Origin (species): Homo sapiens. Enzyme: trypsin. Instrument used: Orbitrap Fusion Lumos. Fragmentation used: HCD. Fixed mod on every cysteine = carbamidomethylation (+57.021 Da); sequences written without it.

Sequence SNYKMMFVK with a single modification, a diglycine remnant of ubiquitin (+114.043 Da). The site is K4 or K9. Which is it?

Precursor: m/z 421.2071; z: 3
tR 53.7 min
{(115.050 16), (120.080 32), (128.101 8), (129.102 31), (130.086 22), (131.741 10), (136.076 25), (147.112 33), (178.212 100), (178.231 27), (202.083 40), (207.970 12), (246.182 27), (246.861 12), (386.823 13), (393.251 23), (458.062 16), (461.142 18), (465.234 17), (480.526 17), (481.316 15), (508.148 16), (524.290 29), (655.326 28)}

The site turns out to be K4: SNYK[GG]MMFVK. It is K4, and not K9, that fits y1 at 147.112, y4 at 524.290 and y5 at 655.326.

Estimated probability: 99%
Identified fragments: 120.080 immonium F; 129.102 y1-H2O; 130.086 y1-NH3; 136.076 immonium Y; 147.112 y1; 202.083 b2; 246.182 y2; 393.251 y3; 524.290 y4; 655.326 y5